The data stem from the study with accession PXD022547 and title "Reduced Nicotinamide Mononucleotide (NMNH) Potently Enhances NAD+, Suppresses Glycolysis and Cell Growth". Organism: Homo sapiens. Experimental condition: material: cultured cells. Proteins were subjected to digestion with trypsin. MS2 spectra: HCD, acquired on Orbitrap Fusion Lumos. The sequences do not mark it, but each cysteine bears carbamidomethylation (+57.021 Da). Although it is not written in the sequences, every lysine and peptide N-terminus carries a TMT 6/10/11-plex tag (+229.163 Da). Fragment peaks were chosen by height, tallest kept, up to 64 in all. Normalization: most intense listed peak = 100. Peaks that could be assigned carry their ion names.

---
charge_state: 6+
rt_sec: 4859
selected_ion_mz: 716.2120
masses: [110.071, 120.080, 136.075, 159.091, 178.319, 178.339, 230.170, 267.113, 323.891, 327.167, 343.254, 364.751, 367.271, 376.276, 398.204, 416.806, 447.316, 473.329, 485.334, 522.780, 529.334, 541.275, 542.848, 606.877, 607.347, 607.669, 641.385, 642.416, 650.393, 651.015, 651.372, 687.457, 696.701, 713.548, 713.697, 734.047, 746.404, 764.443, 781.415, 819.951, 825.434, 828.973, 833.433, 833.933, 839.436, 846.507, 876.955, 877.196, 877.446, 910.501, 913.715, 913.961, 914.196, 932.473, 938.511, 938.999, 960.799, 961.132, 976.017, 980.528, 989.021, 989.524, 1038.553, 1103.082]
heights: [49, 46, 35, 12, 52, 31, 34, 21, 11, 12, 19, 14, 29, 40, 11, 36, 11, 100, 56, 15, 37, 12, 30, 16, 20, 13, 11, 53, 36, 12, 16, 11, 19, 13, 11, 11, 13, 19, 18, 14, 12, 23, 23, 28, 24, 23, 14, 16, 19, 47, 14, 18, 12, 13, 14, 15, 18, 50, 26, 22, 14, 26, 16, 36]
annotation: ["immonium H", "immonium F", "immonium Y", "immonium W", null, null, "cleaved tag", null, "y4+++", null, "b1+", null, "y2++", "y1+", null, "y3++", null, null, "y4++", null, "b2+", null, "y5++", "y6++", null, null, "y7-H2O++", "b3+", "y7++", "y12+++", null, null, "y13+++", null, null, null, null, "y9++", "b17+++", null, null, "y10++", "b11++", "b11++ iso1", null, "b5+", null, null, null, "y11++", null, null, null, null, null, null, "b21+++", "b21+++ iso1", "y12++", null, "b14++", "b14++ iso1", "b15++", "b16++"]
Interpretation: LWLFGYDEQRQPLTVEHMYEDISQDHVKK
Probability: 99%
PTMs: only the fixed ones; Precursor mass error: -1.4 ppm; Share of listed intensity explained: 61%; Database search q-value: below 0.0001; Protein: Ubiquitin-like-conjugating enzyme ATG3 (ATG3, Q9NT62); Taxon: Homo sapiens; Neutral mass: 4291.228 Da; Order taken from the database: F4-G5, Y6-Q11, P12-T14